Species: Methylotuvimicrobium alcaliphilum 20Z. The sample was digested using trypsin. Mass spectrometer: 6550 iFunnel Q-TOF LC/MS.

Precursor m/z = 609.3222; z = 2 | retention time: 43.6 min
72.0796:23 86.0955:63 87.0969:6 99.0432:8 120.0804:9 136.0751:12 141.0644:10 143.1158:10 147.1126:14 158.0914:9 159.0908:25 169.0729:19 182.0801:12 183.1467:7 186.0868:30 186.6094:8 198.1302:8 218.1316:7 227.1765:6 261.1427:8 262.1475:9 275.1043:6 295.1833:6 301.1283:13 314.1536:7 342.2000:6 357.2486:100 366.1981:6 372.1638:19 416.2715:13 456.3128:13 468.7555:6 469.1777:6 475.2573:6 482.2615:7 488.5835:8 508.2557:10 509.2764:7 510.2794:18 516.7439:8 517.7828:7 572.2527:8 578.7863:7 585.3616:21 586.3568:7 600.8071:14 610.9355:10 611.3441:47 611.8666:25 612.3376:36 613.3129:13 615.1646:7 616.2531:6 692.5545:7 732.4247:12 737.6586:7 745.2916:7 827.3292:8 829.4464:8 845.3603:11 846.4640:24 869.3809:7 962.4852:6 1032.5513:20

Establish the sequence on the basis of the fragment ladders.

Taking the precursor at m/z 609.3222 with its charge of 2+, we get a neutral mass of 1216.630 Da.

From a start of water plus a proton (19.018), the y ions read from the C-terminal end:
y1 147.1126: +128.0948 = K
y3 357.2486: +210.1360 = a gap consistent with L/I + P
y4 456.3128: +99.0642 = V
y5 585.3616: +129.0488 = E
y6 732.4247: +147.0631 = F
y7 846.4640: +114.0393 = N
y8 1032.5513: +186.0873 = W
From the last y ion up to MH+: 185.09 = a gap consistent with A + N, or G + Q

b series, read from the N-terminus, beginning at a proton (1.007):
b2 186.0868: +185.0795 = a gap consistent with A + N, or G + Q
b3 372.1638: +186.0770 = W

These singly charged ions give only part of the sequence: {185.0795}WNFEV{210.1360}K.

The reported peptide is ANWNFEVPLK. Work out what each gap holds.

185.0795: AN, 185.080 by calculation
210.1360: PL, 210.137 by calculation
Its calculated mass is 1216.624 Da, and the precursor gives 1216.630.

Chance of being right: 0.90
What each peak is: [(147.1126, "y1"), (357.2486, "y3"), (456.3128, "y4"), (585.3616, "y5"), (732.4247, "y6"), (846.4640, "y7"), (1032.5513, "y8"), (186.0868, "b2"), (372.1638, "b3"), (829.4464, "y7-NH3"), (469.1777, "b4-NH3"), (616.2531, "b5-NH3"), (745.2916, "b6-NH3"), (158.0914, "a2"), (600.8071, "precursor-NH3^2"), (301.1283, "internal NW"), (72.0796, "imm V"), (86.0955, "imm L/I"), (120.0804, "imm F"), (159.0908, "imm W")]